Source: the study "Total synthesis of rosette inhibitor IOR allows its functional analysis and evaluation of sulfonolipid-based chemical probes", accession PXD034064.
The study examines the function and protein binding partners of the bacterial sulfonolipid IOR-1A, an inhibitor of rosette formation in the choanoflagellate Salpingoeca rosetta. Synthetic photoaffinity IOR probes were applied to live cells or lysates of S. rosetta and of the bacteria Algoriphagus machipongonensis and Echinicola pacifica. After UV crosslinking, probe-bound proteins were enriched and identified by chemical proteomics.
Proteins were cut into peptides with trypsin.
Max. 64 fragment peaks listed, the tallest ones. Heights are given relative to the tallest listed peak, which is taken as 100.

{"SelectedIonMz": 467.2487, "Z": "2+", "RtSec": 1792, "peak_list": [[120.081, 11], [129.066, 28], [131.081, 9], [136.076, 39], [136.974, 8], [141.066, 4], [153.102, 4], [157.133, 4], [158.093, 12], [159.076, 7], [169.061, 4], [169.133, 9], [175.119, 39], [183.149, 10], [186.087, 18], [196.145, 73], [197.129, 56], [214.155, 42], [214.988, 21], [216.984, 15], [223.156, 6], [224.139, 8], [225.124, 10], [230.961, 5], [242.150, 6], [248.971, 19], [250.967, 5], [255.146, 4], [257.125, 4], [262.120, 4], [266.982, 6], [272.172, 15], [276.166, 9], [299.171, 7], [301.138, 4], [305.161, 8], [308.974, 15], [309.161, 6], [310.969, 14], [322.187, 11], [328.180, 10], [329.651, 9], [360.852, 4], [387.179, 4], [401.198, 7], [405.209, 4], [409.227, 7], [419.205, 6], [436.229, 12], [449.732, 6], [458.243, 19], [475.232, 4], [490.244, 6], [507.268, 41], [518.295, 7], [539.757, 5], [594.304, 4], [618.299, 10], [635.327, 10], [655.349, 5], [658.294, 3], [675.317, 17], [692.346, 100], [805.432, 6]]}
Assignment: QIGQANFR
Confidence in the match: very high
Modified residues: none; Elemental formula: C40H64N14O12; Mass error: +0.0 ppm; Share of listed intensity explained: 46%; Cleavages seen: 7 of 7; Protein's organism: Salpingoeca rosetta; Neutral mass: 932.483 Da; Residues the ladder does not order: none
Marked peaks: 175.12 -> y1 +R, 322.19 -> y2 +F, 436.23 -> y3 +N, 507.27 -> y4 +A, 635.33 -> y5 +Q, 692.35 -> y6 +G, 805.43 -> y7 +I, 242.15 -> b2 +QI, 299.17 -> b3 +G, 158.09 -> y1-NH3, 305.16 -> y2-NH3, 419.21 -> y3-NH3, 490.24 -> y4-NH3, 618.30 -> y5-NH3, 675.32 -> y6-NH3, 224.14 -> b2-H2O, 225.12 -> b2-NH3, 594.30 -> b6-H2O, 214.16 -> a2, 458.24 -> precursor-H2O++, 186.09 -> internal GQ, 257.13 -> internal GQA, 262.12 -> internal NF, 120.08 -> immonium F